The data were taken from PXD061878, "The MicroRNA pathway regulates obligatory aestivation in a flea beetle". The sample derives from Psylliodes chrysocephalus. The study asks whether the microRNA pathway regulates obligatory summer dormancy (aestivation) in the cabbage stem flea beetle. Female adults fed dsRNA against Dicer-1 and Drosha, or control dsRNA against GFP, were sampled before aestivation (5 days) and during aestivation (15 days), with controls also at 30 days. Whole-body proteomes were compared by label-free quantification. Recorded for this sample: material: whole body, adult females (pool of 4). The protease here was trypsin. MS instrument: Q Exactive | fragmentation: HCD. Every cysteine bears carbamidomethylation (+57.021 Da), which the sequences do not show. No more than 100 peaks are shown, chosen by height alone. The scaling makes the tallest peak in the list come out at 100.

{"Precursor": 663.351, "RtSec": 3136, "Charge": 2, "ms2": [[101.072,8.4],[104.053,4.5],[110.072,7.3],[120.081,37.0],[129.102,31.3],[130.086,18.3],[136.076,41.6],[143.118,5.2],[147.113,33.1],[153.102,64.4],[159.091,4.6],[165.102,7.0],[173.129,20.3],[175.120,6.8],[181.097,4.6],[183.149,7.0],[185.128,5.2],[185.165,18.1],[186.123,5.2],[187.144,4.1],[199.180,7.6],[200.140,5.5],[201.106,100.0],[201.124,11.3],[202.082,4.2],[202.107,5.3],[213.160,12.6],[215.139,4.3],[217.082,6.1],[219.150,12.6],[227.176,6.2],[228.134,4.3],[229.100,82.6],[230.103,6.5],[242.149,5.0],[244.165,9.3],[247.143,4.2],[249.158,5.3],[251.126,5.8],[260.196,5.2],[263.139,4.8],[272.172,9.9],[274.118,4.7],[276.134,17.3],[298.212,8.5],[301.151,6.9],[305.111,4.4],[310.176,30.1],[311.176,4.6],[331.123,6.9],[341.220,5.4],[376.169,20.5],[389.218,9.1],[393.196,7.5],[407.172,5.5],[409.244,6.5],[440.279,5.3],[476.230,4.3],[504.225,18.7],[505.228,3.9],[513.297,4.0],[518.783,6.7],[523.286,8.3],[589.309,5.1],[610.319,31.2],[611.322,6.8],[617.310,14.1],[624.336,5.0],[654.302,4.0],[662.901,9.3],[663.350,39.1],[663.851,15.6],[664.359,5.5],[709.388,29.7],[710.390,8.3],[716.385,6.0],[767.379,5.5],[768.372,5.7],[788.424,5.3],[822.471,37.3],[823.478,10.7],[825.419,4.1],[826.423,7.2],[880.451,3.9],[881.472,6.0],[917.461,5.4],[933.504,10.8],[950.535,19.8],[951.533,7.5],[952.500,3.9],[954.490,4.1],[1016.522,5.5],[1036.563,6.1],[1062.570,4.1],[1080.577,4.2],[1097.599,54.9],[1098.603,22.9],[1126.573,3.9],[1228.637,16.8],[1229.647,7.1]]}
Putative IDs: {"PMFQLVSNVYK": 0.99}
Theoretical neutral mass: 1324.6849 Da | Share of listed intensity explained: 71% | Backbone bonds with an ion: 10 of 10 | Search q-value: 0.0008 | From protein: Citrate synthase (PSYICH_LOCUS8557, A0A9P0CYN4) | Position in protein: 375-385 | Neutral mass: 1324.687 Da | Order taken from the database: none
Fragment matches:
ion	m/z
a2	201.106
b2	229.100
y9	1097.599
Imm-Y	136.076
p++	663.350
y7	822.471
Imm-F	120.081
y1	147.113
y1-H2O	129.102
y5	610.319
y2	310.176
y6	709.388
y9 isotope	1098.603
b3	376.169
y8	950.535
b4	504.225
y1-NH3	130.086
internal-LV-CO	185.165
internal-FQ	276.134
y10	1228.637
p++ isotope	663.851
b5	617.310
internal-LV	213.160
y8-NH3	933.504
y7 isotope	823.478
internal-FQL	389.218
Imm-Q	101.072
y6 isotope	710.390
y4	523.286
y8 isotope	951.533
y10 isotope	1229.647
internal-VSN	301.151
y5 isotope	611.322
b2 isotope	230.103
y3	409.244
b6	716.385
internal-MFQ	407.172
b9	1016.522
internal-QLV	341.220
b8	917.461
a2 isotope	202.107
internal-QL	242.149
internal-VY	263.139
y2 isotope	311.176
Imm-M	104.053
a4	476.230
y9-NH3	1080.577
internal-SN	202.082
b4 isotope	505.228